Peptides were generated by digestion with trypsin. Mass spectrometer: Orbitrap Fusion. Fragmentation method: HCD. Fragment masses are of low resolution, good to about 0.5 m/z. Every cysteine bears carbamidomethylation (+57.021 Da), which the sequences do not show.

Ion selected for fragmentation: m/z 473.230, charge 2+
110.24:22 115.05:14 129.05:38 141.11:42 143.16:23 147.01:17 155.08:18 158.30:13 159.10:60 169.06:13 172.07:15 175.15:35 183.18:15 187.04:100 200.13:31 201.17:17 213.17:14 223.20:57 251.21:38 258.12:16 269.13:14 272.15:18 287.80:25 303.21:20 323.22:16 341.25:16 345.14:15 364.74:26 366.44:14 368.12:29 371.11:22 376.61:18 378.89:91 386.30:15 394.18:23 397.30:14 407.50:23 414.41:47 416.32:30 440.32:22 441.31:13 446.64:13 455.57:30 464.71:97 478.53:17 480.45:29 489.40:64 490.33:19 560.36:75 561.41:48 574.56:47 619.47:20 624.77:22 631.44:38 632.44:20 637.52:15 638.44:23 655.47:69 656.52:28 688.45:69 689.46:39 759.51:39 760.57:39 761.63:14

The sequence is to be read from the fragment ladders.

With m/z 473.230 and charge 2+, the precursor has a neutral mass of 944.445 Da.

Here is the y series, read from the C-terminus and starting from water plus a proton (19.018):
y1 175.15: +156.13 = R
y2 303.21: +128.06 = K/Q
y3 489.40: +186.19 = W
y4 560.36: +70.96 = A
y5 631.44: +71.08 = A
y6 688.45: +57.01 = G
y7 759.51: +71.06 = A
Step from the final y ion to the whole peptide (MH+): 185.94 = maybe W, or A + D, or E + G, or S + V; order not shown

b series (read from the N-terminus; start 1.007, a proton):
b ion 187.04: +186.03 = maybe W, or A + D, or E + G, or S + V; order not shown
b ion 258.12: +71.08 = A
b ion 386.30: +128.18 = maybe K/Q, or A + G; order not shown

What the steps support is <gap 186.03>AGAAW(K/Q)R; they leave the rest open.

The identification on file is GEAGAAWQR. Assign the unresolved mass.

The gap of 186.03 is GE, calculated 186.064.
Peptide mass: 944.446 Da (calculated).

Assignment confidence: 0.99
Peak labels: {"y1": 175.15, "y2": 303.21, "y3": 489.40, "y4": 560.36, "y5": 631.44, "y6": 688.45, "y7": 759.51, "b2": 187.04, "b3": 258.12, "b5": 386.30, "b2-H2O": 169.06, "y3 M+1": 490.33, "y5 M+1": 632.44, "y6 M+1": 689.46}